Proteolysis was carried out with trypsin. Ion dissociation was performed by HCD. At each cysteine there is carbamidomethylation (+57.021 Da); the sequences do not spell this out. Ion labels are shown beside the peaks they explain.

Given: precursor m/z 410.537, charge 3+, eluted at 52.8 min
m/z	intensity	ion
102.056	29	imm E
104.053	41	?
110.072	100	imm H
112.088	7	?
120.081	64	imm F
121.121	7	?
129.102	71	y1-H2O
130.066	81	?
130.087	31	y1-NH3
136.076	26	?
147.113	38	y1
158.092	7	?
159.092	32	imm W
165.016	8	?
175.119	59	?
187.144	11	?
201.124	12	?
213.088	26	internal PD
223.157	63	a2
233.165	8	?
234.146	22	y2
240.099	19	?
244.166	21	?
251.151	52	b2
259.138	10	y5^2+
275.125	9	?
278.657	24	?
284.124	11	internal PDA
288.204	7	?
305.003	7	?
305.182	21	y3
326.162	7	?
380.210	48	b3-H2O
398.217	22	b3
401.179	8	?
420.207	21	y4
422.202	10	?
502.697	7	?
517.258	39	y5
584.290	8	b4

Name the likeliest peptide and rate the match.
* HIFWEPDASK - 99%